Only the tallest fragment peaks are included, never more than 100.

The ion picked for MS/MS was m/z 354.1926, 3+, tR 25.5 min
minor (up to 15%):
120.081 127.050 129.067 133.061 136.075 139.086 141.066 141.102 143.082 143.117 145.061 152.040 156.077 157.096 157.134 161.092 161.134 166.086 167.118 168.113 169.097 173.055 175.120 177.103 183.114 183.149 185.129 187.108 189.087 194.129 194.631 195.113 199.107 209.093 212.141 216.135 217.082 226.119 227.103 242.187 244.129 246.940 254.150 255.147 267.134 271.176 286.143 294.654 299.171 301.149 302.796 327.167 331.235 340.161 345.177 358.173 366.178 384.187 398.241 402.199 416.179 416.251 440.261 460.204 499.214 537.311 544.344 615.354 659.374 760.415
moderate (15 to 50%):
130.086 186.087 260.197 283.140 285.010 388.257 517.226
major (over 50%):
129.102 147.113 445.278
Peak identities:
- 147.113: y1+
- 260.197: y2+
- 331.235: y3+
- 388.257: y4+
- 194.631: y4++
- 445.278: y5+
- 544.344: y6+
- 659.374: y7+
- 760.415: y8+
- 173.055: b2+
- 301.149: b3+
- 402.199: b4+
- 517.226: b5+
- 129.102: y1-H2O+
- 130.086: y1-NH3+
- 242.187: y2-H2O+
- 283.140: b3-H2O+
- 384.187: b4-H2O+
- 499.214: b5-H2O+
- 145.061: a2+
- 129.067: int(GA)
- 157.096: int(VG)
- 157.134: int(AL-CO)
- 185.129: int(AL)
- 186.087: int(GGA)
- 189.087: int(TD-CO)
- 216.135: int(DK-CO)
- 217.082: int(TD)
- 244.129: int(DK)
- 299.171: int(GGAL)
- 327.167: int(DKT-H2O)
- 345.177: int(DKT)
- 460.204: int(DKTD)
Best candidate: GDKTDVGGALK
ID confidence: very high, 99%
Modifications: none
Molecular formula: C44H77N13O17
Calculated mass: 1059.5560 Da
Matched intensity: 68%
Cleavages seen: 9 of 10
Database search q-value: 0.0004
Measured neutral mass: 1059.556 Da

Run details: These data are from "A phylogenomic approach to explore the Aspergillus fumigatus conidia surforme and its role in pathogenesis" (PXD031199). The sample: material: conidial surface peptides (trypsin shaving); medium: potato dextrose agar. The protein sample was treated with trypsin for digestion. The measurements were made on Q Exactive HF.